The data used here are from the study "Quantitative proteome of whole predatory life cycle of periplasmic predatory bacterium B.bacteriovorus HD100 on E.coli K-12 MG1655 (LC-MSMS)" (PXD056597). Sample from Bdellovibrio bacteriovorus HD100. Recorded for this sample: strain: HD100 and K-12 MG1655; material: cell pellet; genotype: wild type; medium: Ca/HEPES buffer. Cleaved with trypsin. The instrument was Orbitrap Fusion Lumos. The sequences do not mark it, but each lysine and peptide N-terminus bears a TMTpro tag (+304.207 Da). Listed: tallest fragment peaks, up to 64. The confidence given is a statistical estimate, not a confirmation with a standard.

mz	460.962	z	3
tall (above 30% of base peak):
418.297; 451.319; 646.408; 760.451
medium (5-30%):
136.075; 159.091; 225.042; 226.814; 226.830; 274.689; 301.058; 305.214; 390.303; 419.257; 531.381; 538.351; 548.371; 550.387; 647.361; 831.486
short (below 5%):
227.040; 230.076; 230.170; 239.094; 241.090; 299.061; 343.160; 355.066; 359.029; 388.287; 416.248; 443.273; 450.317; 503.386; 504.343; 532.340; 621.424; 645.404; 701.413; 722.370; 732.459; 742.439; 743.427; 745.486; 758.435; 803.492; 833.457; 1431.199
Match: LLDNAVK
Match confidence: high
Next best: none close
Elemental formula: C50[13C]14H111N11[15N]4O17; Theoretical neutral mass: 1379.8633 Da; Share of listed intensity explained: 67%; Bond coverage: 6 of 6; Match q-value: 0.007; Protein match: ABC-type organic solvent resistance transport system substrate-bindin protein (Bd3803, Q6MGW6); Protein positions: 199-205; Residues the ladder does not order: none
Fragment ions: 451.319 (y1), 550.387 (y2), 621.424 (y3), 418.297 (b1), 531.381 (b2), 646.408 (b3), 760.451 (b4), 831.486 (b5), 742.439 (b4-18), 743.427 (b4-17), 390.303 (a1), 503.386 (a2), 732.459 (a4), 803.492 (a5), 230.076 (int(DN)), 343.160 (int(LDN)), 305.214 (intact tag)